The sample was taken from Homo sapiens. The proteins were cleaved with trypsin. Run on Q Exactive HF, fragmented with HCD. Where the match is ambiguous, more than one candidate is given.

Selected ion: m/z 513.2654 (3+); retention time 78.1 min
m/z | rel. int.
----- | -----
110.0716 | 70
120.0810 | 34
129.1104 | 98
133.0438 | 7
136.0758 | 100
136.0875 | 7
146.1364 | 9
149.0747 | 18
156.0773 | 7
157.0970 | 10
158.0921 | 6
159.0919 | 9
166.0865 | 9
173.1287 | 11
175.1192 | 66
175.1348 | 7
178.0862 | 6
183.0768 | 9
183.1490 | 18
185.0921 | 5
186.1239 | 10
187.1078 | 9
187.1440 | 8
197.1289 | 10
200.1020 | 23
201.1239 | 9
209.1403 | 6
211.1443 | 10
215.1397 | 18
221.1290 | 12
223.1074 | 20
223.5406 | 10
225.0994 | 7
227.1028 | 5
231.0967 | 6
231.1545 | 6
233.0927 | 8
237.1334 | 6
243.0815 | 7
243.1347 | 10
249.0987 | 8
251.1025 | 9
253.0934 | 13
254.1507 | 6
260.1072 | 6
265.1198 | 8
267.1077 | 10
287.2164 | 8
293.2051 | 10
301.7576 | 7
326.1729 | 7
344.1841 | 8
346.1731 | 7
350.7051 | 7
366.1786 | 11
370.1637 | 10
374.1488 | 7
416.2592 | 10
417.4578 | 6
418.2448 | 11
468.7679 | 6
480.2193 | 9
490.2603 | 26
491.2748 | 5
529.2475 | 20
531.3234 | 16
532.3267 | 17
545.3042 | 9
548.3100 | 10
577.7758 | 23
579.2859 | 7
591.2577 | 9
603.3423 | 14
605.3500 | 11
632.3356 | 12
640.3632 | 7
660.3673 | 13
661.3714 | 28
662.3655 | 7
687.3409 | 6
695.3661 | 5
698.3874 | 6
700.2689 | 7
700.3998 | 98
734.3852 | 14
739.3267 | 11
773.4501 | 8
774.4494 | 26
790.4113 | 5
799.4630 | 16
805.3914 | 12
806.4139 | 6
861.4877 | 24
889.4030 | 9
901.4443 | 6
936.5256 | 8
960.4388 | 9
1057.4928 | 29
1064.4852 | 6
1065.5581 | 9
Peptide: MQNVEHVPLSLDR, secure, 99%
PTMs: none; Elemental formula: C65H108N20O21S; Calculated monoisotopic mass: 1536.7719 Da; Bond coverage: 9 of 12; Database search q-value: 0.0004; From protein: Proteasome subunit beta type-1 (PSMB1, P20618); Position in protein: 186-198; Measured neutral mass: 1536.774 Da; Cleavage: one end was not made by the enzyme; Stretches of unproven order: M1-Q2, S10-D12
Labelled peaks:
immonium H 110.0716
y1-NH3 158.0921
y1 175.1192
b2-NH3 243.0815
b2 260.1072
y6++ 350.7051
VEH internal 366.1786
b6++ 370.1637
b3 374.1488
y8++ 468.7679
NVEH internal 480.2193
y4 490.2603
y5 603.3423
y12-NH3++ 695.3661
y6 700.3998
b6 739.3267
y7 799.4630
y8 936.5256
y9 1065.5581